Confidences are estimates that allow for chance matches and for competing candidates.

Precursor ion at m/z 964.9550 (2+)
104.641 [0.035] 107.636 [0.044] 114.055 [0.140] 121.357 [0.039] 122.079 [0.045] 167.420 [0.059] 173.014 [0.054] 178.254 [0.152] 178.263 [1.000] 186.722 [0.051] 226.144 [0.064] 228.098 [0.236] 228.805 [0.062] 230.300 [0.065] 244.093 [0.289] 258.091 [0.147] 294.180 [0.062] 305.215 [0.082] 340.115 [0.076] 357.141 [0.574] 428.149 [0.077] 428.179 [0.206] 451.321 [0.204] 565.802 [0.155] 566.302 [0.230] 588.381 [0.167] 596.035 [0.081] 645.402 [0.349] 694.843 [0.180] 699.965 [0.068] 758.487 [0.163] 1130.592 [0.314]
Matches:
1. (+42.01)-ANEANPC(+57.02)PC(+57.02)DIGHK(+304.21): very strong
Molecular formula: C73[13C]7H126N22[15N]2O27S2; Calculated monoisotopic mass: 1927.8841 Da; Mass error: +5.9 ppm; Intensity explained: 57%; Bond coverage: 9 of 13; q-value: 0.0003; Protein match: Carboxymethylenebutenolidase homolog (Cmbl, Q8R1G2); Residues: 2-15; Taxon: Mus musculus; Measured neutral mass: 1927.895 Da; Stretches of unproven order: N5-C7, P8-D10
Peak identities:
104.641 [0.035][n/a] 107.636 [0.044][n/a] 114.055 [0.140][b1] 121.357 [0.039][n/a] 122.079 [0.045][n/a] 167.420 [0.059][n/a] 173.014 [0.054][n/a] 178.254 [0.152][n/a] 178.263 [1.000][n/a] 186.722 [0.051][n/a] 226.144 [0.064][n/a] 228.098 [0.236][b2] 228.805 [0.062][n/a] 230.300 [0.065][n/a] 244.093 [0.289][internal NE] 258.091 [0.147][internal PC(+57.02)] 294.180 [0.062][n/a] 305.215 [0.082][whole tag] 340.115 [0.076][b3-NH3] 357.141 [0.574][b3] 428.149 [0.077][n/a] 428.179 [0.206][b4] 451.321 [0.204][y1] 565.802 [0.155][y7 2+] 566.302 [0.230][n/a] 588.381 [0.167][y2] 596.035 [0.081][n/a] 645.402 [0.349][y3] 694.843 [0.180][n/a] 699.965 [0.068][n/a] 758.487 [0.163][y4] 1130.592 [0.314][y7]

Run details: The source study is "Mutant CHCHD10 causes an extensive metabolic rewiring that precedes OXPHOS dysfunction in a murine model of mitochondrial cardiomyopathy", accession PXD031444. The sample is from Mus musculus. Sample details: material: heart. Digestion protease: trypsin. The instrument in this experiment was Orbitrap Fusion Lumos; ions were fragmented by HCD.